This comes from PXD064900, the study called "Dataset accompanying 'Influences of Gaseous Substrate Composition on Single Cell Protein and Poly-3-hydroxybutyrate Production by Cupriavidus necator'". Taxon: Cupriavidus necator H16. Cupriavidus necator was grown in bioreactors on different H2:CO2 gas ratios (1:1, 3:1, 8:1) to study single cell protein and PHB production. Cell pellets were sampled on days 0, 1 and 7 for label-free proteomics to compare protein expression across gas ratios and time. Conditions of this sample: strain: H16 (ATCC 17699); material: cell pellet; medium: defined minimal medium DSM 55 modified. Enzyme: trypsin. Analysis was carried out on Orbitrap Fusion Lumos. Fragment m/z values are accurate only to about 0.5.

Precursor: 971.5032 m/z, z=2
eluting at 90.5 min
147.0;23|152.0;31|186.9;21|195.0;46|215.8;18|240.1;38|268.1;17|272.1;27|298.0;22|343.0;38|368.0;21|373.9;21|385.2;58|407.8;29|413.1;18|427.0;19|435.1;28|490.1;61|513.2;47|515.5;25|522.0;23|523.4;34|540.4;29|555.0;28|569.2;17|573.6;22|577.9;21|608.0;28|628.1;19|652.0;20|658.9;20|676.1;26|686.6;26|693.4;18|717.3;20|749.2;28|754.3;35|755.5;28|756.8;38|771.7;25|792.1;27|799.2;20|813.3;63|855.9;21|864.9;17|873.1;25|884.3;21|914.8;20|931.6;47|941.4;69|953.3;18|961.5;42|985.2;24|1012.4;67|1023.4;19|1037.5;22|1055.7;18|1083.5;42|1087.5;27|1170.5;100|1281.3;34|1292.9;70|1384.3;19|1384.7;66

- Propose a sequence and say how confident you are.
  TLQSQTLSAAGAANQDLPR (prob. 0.99)

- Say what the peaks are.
  272.1: y2
385.2: y3
813.3: y7
884.3: y8
941.4: y9
1012.4: y10
1083.5: y11
1170.5: y12
1384.7: y14
756.8: y15++
864.9: y17++
343.0: b3
413.1: b4-NH3
754.3: b7-H2O

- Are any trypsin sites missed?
  It has none.

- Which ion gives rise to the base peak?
  The ion y12 gives the peak at m/z 1170.5; it corresponds to the last 12 residues (SAAGAANQDLPR), charge 1+.

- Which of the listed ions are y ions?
  y2, y3, y7, y8, y9, y10, y11, y12, y14, y15 and y17.

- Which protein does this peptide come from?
  Ubiquinone biosynthesis O-methyltransferase (ubiG, Q0KDI7), residues 2 to 20.